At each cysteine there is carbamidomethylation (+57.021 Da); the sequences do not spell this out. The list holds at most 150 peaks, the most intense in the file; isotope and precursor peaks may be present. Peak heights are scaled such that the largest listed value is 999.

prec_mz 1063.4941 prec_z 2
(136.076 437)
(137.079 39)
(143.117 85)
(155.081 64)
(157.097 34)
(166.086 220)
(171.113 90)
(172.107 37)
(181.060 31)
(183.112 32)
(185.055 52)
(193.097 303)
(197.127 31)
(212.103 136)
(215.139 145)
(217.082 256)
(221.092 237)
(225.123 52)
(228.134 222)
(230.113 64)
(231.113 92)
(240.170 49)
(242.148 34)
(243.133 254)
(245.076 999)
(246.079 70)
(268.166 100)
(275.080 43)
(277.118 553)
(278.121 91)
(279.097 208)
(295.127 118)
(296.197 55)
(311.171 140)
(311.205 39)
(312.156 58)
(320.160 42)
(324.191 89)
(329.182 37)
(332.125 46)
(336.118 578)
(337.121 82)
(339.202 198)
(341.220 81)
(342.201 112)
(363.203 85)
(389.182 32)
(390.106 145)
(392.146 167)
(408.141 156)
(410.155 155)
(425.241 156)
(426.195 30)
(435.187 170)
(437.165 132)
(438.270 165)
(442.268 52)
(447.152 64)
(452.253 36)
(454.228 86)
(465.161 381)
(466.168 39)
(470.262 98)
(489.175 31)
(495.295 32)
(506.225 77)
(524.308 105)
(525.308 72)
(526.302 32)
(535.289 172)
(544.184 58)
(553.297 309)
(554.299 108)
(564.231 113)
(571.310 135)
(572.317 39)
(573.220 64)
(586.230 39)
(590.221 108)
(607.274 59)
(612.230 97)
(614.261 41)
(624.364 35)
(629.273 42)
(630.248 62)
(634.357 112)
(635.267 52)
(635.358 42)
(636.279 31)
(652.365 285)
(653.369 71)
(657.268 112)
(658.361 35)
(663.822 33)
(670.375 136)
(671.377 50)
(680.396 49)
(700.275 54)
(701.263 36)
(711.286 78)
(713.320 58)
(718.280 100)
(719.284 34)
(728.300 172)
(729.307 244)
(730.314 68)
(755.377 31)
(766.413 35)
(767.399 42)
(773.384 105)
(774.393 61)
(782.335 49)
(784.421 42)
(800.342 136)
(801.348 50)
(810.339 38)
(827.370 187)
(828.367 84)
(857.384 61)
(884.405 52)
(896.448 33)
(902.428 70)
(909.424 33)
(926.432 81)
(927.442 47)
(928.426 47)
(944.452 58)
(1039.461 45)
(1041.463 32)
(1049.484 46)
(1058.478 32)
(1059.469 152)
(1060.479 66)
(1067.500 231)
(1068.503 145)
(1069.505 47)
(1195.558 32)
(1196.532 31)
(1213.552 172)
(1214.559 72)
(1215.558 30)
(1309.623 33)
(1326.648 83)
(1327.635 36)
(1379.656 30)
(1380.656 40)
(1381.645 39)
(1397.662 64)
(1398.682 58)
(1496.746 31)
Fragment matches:
mz,ion
136.076,imm Y
137.079,imm Y isotope
166.086,y1
215.139,a2
225.123,b2-H2O
228.134,int AVG
242.148,int GLA
243.133,b2
268.166,int PGL
277.118,y2-H2O
278.121,y2-H2O isotope
295.127,y2
311.171,int VQT-H2O
320.160,int VGY
324.191,b3-H2O
329.182,int VQT
336.118,int GYD
337.121,int GYD isotope
339.202,int PGLA
341.220,int LVQ
342.201,b3
390.106,int NCD
392.146,y3-H2O
408.141,int YDE
410.155,y3
435.187,int VGYD
438.270,int PGLAV
442.268,a4
452.253,b4-H2O
465.161,int GYDE
466.168,int GYDE isotope
470.262,b4
489.175,int VNCD
495.295,int PGLAVG
553.297,b5-H2O
554.299,b5-H2O isotope
571.310,b5
572.317,b5 isotope
573.220,y4
612.230,y5-H2O
630.248,y5
652.365,b6-H2O
653.369,b6-H2O isotope
670.375,b6
671.377,b6 isotope
711.286,y6-H2O
729.307,y6
730.314,y6 isotope
766.413,b7-H2O
767.399,b7-NH3
782.335,y7-H2O
784.421,b7
800.342,y7
801.348,y7 isotope
926.432,b8-H2O
927.442,b8-H2O isotope
944.452,b8
1041.463,b9-H2O
1049.484,y10-H2O
1059.469,b9
1060.479,b9 isotope
1067.500,y10
1068.503,y10 isotope
1069.505,y10 2nd isotope
1195.558,b11-H2O
1196.532,b11-NH3
1213.552,b11
1214.559,b11 isotope
1215.558,b11 2nd isotope
1309.623,b12-NH3
1326.648,b12
1379.656,b13-H2O
1380.656,b13-NH3
1397.662,b13
1496.746,b14
Proposed sequence: ELVQTVNCDPGLAVGYDEF - confident
Elemental formula: C93H140N22O33S | Calculated monoisotopic mass: 2124.9674 Da | Mass error: +2.9 ppm | Share of listed intensity explained: 57% | Bond coverage: 16 of 18 | Organism: Mus musculus | Precursor neutral mass: 2124.974 Da | Cleavage: one end was not made by the enzyme | Order not fixed by the main ion series: E1-L2, P10-G11

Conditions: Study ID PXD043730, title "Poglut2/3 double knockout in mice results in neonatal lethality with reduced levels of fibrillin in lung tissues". The sample analysed here came from Mus musculus. Protein digestion was performed with trypsin. Mass spectrometer: Q Exactive. Fragmentation method: HCD.